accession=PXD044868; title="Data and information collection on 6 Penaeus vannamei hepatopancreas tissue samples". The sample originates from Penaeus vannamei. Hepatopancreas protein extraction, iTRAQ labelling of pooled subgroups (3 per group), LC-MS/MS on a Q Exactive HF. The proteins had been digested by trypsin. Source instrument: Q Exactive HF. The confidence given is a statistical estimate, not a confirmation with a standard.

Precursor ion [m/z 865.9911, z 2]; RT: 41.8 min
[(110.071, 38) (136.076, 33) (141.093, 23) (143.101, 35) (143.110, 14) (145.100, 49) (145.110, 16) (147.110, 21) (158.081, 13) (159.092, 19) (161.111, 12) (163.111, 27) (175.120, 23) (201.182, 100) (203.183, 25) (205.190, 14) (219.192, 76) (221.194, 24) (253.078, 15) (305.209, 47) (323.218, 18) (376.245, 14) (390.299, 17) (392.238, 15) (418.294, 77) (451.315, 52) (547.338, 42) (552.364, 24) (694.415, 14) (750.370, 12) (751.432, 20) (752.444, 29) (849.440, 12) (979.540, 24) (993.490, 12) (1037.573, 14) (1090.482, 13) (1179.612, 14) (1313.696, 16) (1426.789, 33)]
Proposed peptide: (itraq8)-IEFGIDAETK(itraq8) (secure, 99%)
Molecular formula: C64[13C]14H127N17[15N]2O24; Precursor error: -2.0 ppm; Matched intensity: 31%; Bond coverage: 7 of 9; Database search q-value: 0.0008; Precursor neutral mass: 1729.968 Da
Fragment ions: a1 at 390.30; b1 at 418.29; y1 at 451.32; b2 at 547.34; y2 at 552.36; b3 at 694.42; b4 at 751.43; y4 at 752.44; b6 at 979.54; y7 at 1037.57; b8 at 1179.61; y9 at 1313.70